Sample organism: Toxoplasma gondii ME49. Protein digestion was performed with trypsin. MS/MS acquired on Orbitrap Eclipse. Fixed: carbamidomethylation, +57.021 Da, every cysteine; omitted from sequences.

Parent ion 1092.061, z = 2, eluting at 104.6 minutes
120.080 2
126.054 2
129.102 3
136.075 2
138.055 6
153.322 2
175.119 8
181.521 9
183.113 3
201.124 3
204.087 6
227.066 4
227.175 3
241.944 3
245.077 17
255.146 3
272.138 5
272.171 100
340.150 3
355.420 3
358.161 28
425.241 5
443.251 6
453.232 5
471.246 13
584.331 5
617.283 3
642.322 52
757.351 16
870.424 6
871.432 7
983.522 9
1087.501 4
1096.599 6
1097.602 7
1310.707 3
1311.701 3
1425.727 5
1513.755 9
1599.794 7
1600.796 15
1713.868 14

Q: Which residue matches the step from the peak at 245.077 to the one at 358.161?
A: Observed difference: 113.084. Matching residue: leucine or isoleucine (L/I). Residue mass: 113.084.

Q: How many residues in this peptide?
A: It has 20 residues.

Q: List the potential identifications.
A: EDLILSSDDVLLIDPSADPR
Certainty: 99%
Runners-up: none in contention

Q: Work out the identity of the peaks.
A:
* 272.171 = y2
* 642.322 = y6
* 358.161 = b3
* 245.077 = b2
* 757.351 = y7
* 471.246 = b4
* 983.522 = y9
* 175.119 = y1
* 1097.602 = y10 13C
* 1599.794 = y15
* 871.432 = y8 13C
* 870.424 = y8
* 443.251 = a4
* 1096.599 = y10
* 584.331 = b5
* 453.232 = b4-18
* 1425.727 = y13
* 1087.501 = b10
* 227.066 = b2-18
* 1311.701 = y12 13C
* 1310.707 = y12
* 340.150 = b3-18
* 227.175 = int(LI)
* 183.113 = int(LS-18)
* 255.146 = y2-17
* 201.124 = int(LS)

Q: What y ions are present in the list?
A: y1, y2, y6, y7, y8, y9, y10, y12, y13 and y15.

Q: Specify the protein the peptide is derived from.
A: Thioredoxin domain-containing protein (TGME49_258826, S8F409), residues 689 to 708.

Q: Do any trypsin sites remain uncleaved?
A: Zero missed sites.